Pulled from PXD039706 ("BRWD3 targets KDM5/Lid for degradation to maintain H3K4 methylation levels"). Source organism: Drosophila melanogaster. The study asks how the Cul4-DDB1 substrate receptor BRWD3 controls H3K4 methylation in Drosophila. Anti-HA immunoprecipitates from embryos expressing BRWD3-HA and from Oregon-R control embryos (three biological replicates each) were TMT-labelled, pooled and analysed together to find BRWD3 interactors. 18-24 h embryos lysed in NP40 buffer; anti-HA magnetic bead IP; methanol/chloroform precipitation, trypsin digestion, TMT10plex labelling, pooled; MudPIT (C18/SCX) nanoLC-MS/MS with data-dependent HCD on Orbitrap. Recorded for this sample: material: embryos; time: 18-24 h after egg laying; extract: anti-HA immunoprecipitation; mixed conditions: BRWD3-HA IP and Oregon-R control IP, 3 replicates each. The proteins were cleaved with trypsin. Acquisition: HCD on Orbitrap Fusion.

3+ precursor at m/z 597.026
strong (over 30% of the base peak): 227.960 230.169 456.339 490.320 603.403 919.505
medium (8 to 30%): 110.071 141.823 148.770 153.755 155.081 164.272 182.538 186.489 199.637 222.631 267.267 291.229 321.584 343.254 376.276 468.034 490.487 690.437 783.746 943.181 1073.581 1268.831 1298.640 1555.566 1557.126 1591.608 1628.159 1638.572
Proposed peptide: [TMT6plex]-LIFSNDPGIINK[TMT6plex]
Posterior probability: 99%
Molecular formula: C77[13C]8H139N17[15N]2O22
Calculated mass: 1788.0551 Da
Explained intensity: 42%
Bonds covered: 8 of 11
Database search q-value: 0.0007
Order taken from the database: N5-D6, P7-G8
What each peak is: b_3 603.403, whole tag 230.169, y_2 490.320, b_6 919.505, b_2 456.339, y_1 376.276, b_4 690.437, b_8 1073.581, b_1 343.254